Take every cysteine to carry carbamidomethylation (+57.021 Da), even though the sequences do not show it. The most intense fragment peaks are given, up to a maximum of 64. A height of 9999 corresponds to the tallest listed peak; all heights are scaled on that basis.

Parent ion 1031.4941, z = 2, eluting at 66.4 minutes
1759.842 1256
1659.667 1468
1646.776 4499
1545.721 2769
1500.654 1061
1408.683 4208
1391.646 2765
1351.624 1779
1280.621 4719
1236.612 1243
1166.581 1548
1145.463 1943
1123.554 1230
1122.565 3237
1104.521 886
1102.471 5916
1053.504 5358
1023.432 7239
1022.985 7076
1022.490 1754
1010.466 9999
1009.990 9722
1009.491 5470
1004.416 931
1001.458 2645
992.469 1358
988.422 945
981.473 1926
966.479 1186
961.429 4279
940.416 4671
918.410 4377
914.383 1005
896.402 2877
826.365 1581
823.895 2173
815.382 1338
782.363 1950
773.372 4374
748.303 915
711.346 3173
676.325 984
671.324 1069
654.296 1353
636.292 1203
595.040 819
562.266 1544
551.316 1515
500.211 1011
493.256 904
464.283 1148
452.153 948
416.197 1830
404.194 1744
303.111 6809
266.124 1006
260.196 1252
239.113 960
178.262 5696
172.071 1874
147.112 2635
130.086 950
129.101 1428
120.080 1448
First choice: [+43.0058]-GAMITHQNIINDCSGFIK
Posterior probability: 0.70
Observed mass: 2060.974 Da
What each peak is:
1759.842 1256 (?)
1659.667 1468 (?)
1646.776 4499 (y14)
1545.721 2769 (y13)
1500.654 1061 (?)
1408.683 4208 (y12)
1391.646 2765 (y12-NH3)
1351.624 1779 (b12)
1280.621 4719 (y11)
1236.612 1243 (b11)
1166.581 1548 (y10)
1145.463 1943 (?)
1123.554 1230 (?)
1122.565 3237 (b10)
1104.521 886 (?)
1102.471 5916 (?)
1053.504 5358 (y9)
1023.432 7239 (?)
1022.985 7076 (parent-NH3^2)
1022.490 1754 (parent-H2O^2)
1010.466 9999 (?)
1009.990 9722 (?)
1009.491 5470 (b9)
1004.416 931 (?)
1001.458 2645 (?)
992.469 1358 (b9-NH3)
988.422 945 (?)
981.473 1926 (y17^2)
966.479 1186 (?)
961.429 4279 (?)
940.416 4671 (y8)
918.410 4377 (?)
914.383 1005 (?)
896.402 2877 (b8)
826.365 1581 (y7)
823.895 2173 (y14^2)
815.382 1338 (y14-NH3^2)
782.363 1950 (b7)
773.372 4374 (y13^2)
748.303 915 (?)
711.346 3173 (y6)
676.325 984 (b12^2)
671.324 1069 (?)
654.296 1353 (b6)
636.292 1203 (b6-H2O)
595.040 819 (?)
562.266 1544 (?)
551.316 1515 (y5)
500.211 1011 (?)
493.256 904 (?)
464.283 1148 (y4)
452.153 948 (?)
416.197 1830 (b4)
404.194 1744 (?)
303.111 6809 (b3)
266.124 1006 (int HQ)
260.196 1252 (y2)
239.113 960 (int TH)
178.262 5696 (?)
172.071 1874 (b2)
147.112 2635 (y1)
130.086 950 (y1-NH3)
129.101 1428 (y1-H2O)
120.080 1448 (immonium F)

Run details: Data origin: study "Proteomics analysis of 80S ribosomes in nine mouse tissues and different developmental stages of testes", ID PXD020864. The sample was obtained from Mus musculus. Sample conditions: material: kidney; time: adult; extract: 80S ribosome (monosome) proteins. The protein sample was treated with trypsin for digestion. These are HCD spectra acquired on Orbitrap Fusion Lumos.